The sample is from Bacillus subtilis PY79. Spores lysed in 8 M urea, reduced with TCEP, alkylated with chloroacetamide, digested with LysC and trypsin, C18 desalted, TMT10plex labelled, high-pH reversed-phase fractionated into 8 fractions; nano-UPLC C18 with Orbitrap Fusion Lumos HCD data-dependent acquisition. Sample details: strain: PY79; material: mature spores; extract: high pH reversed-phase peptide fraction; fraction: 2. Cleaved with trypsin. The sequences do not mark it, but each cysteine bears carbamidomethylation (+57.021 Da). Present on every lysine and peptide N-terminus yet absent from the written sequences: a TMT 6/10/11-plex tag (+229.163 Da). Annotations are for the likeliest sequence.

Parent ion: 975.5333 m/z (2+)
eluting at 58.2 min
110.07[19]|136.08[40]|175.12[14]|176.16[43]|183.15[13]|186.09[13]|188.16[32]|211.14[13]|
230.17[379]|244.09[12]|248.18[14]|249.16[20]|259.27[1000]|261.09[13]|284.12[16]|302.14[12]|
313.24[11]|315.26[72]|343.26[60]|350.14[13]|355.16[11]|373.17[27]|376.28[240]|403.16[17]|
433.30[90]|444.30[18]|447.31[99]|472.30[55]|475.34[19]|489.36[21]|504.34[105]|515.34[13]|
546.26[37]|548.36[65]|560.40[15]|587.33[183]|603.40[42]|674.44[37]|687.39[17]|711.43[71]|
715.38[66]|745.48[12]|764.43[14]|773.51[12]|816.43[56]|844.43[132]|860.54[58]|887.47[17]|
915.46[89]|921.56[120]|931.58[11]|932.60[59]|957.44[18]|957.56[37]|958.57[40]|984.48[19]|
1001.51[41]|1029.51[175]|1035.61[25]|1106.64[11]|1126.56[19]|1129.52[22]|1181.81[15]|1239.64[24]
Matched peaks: {"136.08": "imm. Y", "230.17": "whole tag", "315.26": "a1", "343.26": "b1", "376.28": "y1", "444.30": "a2", "447.31": "y2", "472.30": "b2", "548.36": "y3", "587.33": "b3", "687.39": "a4", "711.43": "y4", "715.38": "b4", "816.43": "a5", "844.43": "b5", "887.47": "a6", "915.46": "b6", "921.56": "y6", "1001.51": "a7", "1029.51": "b7", "1035.61": "y7", "1106.64": "y8", "1126.56": "b8", "1239.64": "b9"}
First choice: IEDQEANPLYTAK [very strong, 99%]
Modified residues: only the fixed ones
Formula: C81[13C]8H142N18[15N]2O28
Error: +0.5 ppm
Matched intensity: 51%
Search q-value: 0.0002
Protein: Phenylalanine--tRNA ligase beta subunit (pheT, P17922)
Location: 216-228
Residues the ladder does not order: none